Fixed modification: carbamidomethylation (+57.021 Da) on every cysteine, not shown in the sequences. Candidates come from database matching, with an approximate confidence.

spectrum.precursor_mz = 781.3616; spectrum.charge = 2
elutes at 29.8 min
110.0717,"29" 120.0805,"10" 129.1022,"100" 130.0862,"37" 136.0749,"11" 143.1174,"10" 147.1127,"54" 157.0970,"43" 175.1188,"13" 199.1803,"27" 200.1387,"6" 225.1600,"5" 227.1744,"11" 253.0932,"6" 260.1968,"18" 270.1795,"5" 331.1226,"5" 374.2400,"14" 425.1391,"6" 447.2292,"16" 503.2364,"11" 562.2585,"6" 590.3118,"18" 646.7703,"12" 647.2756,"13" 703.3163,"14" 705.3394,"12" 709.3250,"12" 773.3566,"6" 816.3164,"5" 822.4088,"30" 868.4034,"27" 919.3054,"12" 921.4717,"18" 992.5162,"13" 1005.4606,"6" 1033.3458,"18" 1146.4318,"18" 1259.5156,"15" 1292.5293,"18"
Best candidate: [+43.0058]-LIGDDHYDSENIK 0.99
Theoretical neutral mass: 1560.7056 Da
Error: +1.9 ppm
Share of listed intensity explained: 65%
Backbone bonds with an ion: 9 of 12
Stretches of unproven order: G3-D5, S9-E10
Assigned peaks: 110.0717 is immonium H, 129.1022 is a(1), 130.0862 is y(1)-NH3, 136.0749 is immonium Y, 147.1127 is y(1), 157.0970 is b(1), 253.0932 is internal-DH, 260.1968 is y(2), 270.1795 is b(2), 331.1226 is internal-SEN, 374.2400 is y(3), 425.1391 is internal-GDDH, 503.2364 is y(8)^2, 590.3118 is y(5), 646.7703 is y(11)^2, 647.2756 is y(11)^2 iso1, 703.3163 is y(12)^2, 705.3394 is y(6), 868.4034 is y(7), 1005.4606 is y(8), 1292.5293 is y(11)

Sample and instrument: Source organism: Homo sapiens. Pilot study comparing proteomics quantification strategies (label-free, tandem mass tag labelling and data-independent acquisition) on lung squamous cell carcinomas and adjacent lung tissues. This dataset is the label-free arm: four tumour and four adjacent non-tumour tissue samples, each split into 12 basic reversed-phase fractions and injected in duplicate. The sample: material: lung tissue; clinical group: adjacent non-tumor lung; method: label-free LC-MS/MS, Q Exactive, basic reversed-phase fractionation; fraction: bRPLC fraction 12. Enzyme: trypsin. Ion dissociation was performed by HCD.